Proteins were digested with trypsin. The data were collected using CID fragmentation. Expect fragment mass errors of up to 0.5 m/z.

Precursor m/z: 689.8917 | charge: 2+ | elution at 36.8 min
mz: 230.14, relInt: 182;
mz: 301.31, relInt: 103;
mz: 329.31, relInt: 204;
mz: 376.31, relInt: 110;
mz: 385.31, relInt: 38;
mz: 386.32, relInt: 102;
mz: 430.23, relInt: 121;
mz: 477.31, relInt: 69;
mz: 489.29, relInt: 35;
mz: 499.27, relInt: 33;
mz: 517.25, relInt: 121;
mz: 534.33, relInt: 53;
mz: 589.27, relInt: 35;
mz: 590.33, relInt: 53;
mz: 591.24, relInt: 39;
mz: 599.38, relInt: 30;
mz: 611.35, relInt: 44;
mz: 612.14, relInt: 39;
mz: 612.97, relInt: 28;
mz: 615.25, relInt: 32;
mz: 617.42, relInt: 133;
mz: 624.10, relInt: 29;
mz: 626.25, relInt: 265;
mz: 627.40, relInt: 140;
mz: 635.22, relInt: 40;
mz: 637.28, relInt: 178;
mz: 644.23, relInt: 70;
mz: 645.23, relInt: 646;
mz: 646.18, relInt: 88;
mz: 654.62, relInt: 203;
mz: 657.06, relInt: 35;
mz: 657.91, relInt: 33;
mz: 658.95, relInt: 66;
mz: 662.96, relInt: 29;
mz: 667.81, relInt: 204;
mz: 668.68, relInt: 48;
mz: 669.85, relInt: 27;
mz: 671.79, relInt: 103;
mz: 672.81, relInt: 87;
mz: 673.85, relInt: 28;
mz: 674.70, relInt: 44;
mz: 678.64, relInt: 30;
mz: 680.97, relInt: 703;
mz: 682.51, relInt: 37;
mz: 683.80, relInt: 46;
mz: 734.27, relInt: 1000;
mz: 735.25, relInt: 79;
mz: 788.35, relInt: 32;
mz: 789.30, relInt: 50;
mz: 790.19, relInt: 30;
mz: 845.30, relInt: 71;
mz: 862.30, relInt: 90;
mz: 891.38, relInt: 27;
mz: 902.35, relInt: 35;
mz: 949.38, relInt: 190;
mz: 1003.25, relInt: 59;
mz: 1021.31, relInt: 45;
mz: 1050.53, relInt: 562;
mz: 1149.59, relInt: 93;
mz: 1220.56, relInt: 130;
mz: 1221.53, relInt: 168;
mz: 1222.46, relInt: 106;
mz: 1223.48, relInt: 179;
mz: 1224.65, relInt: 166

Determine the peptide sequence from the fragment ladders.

Converting the precursor at m/z 689.8917 (2+) to neutral mass gives 1377.769 Da.

Start at 19.018 (water plus a proton) and follow the y series from the C-terminus:
y1 376.31: +357.29 = K(+229.16)
y2 477.31: +101.00 = T
y3 637.28: +159.97 = C(+57.02)
y4 734.27: +96.99 = P
y5 862.30: +128.03 = Q
y6 949.38: +87.08 = S
y7 1050.53: +101.15 = T
Delta mass, final y ion to intact peptide (MH+): 328.25 = V with the terminal +229.16

Reading the b ions from the N-terminus, with a proton (1.007) as the start:
b1 329.31: +328.30 = V with the terminal +229.16
b2 430.23: +100.92 = T
b3 517.25: +87.02 = S
b4 645.23: +127.98 = Q
b6 902.35: +257.12 = perhaps A + W, or C(+57.02) + P, or E + Q, or R + T (order unknown)
From the final b ion to the whole peptide (MH+ minus water): 458.42 = perhaps K(+229.16) + T (order unknown)

The match is the peptide (tmt)-VTSQPC(cam)TK(tmt). Its calculated mass is 1377.769 Da.

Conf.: high
Annotated peaks: 734.27 y4, 680.97 precursor-H2O 2+, 645.23 b4, 1050.53 y7, 329.31 b1, 949.38 y6, 637.28 y3, 617.42 a4, 430.23 b2, 517.25 b3, 376.31 y1, 301.31 a1, 862.30 y5, 646.18 b4 13C, 735.25 y4 13C, 845.30 y5-NH3, 477.31 y2, 902.35 b6, 489.29 a3, 499.27 b3-H2O